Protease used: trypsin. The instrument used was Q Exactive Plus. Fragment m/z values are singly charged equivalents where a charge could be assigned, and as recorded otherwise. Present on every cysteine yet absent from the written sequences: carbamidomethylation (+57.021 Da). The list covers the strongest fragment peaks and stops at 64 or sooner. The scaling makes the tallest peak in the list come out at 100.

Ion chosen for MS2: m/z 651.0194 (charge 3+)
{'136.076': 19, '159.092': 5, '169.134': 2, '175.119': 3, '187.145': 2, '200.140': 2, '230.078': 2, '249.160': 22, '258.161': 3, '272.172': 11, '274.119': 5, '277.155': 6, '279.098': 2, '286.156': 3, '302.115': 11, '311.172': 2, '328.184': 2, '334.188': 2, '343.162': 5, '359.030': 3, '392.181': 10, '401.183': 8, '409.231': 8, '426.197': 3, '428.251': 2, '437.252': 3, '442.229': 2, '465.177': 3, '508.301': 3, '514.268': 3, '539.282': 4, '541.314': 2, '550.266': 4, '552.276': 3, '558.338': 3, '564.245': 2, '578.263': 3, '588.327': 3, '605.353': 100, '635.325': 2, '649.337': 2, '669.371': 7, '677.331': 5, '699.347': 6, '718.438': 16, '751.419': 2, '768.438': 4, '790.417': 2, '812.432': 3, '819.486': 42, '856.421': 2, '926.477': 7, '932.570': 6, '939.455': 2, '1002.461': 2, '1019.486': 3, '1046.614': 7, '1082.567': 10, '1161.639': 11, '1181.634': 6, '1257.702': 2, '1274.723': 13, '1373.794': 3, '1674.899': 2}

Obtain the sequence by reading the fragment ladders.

Precursor record: m/z 651.0194 | charge 3+ | neutral mass 1950.036 Da.

y ladder from the C-terminus, baseline water + proton = 19.018:
y1 175.119: +156.101 = R
y2 272.172: +97.053 = P
y3 409.231: +137.059 = H
y4 508.301: +99.070 = V
y5 605.353: +97.052 = P
y6 718.438: +113.085 = L/I
y7 819.486: +101.048 = T
y8 932.570: +113.084 = L/I
y9 1046.614: +114.044 = N
y10 1161.639: +115.025 = D
y11 1274.723: +113.084 = L/I
y12 1373.794: +99.071 = V
y14 1674.899: +301.105 = a gap that may be D + W (this step gives no order)
Mass difference, last y ion to MH+: 276.14 = a gap that may be L/I + Y (this step gives no order)

Starting from a proton (1.007), the b series reads from the N-terminus:
b2 277.155: +276.148 = a gap that may be L/I + Y (this step gives no order)
b3 392.181: +115.026 = D
b4 578.263: +186.082 = W
b5 677.331: +99.068 = V
b6 790.417: +113.086 = L/I
b8 1019.486: +229.069 = a gap that may be D + N (this step gives no order)

These singly charged ions give only part of the sequence: (276.148 Da)DWVLDNLTLPVHPR. Mass does not tell L from I, so L stands for either.

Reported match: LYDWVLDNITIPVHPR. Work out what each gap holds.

LY accounts for the 276.148 gap (calc. 276.147).
The peptide's calculated mass is 1950.036 Da.

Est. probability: 99%
Matched peaks: 175.119 = y_1, 272.172 = y_2, 409.231 = y_3, 508.301 = y_4, 605.353 = y_5, 718.438 = y_6, 819.486 = y_7, 932.570 = y_8, 1046.614 = y_9, 1161.639 = y_10, 1274.723 = y_11, 1373.794 = y_12, 1674.899 = y_14, 277.155 = b_2, 392.181 = b_3, 578.263 = b_4, 677.331 = b_5, 790.417 = b_6, 1019.486 = b_8, 588.327 = y_5-NH3, 1257.702 = y_11-NH3, 1002.461 = b_8-NH3, 249.160 = a_2, 550.266 = a_4, 649.337 = a_5, 230.078 = int. DN, 258.161 = int. WV-CO, 274.119 = int. DW-CO, 279.098 = int. YD, 286.156 = int. WV, 302.115 = int. DW, 334.188 = int. PVH, 343.162 = int. LDN, 401.183 = int. DWV, 442.229 = int. VLDN, 465.177 = int. YDW, 514.268 = int. DWVL, 564.245 = int. YDWV, 136.076 = Imm-Y, 159.092 = Imm-W